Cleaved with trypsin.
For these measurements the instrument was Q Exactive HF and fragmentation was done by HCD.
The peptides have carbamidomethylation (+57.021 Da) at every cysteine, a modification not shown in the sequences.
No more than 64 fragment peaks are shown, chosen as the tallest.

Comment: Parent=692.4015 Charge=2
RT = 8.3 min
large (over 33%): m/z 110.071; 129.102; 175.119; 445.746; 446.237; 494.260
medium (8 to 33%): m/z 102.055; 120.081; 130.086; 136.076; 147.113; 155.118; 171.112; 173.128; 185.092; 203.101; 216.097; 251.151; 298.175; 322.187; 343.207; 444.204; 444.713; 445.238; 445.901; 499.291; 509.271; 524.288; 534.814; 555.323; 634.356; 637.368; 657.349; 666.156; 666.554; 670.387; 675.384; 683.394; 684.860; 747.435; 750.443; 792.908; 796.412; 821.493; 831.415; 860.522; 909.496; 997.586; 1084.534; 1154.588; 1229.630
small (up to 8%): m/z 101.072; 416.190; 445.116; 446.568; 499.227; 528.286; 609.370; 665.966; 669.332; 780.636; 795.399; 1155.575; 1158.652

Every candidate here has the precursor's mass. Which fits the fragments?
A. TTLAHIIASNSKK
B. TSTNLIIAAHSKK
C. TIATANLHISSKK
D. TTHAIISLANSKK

The answer is A. Count of matched b and y ions: 12 for A, 2 for B, 3 for C and 6 for D.

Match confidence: 99%
Assigned peaks:
147.113: y1
634.356: y6
747.435: y7
860.522: y8
997.586: y9
499.291: y9(2+)
534.814: y10(2+)
203.101: b2
524.288: b5
637.368: b6
750.443: b7
821.493: b8
129.102: y1-H2O
130.086: y1-NH3
185.092: b2-H2O
298.175: b3-H2O
609.370: a6
683.394: precursor-H2O(2+)
322.187: internal LAH
110.071: H immonium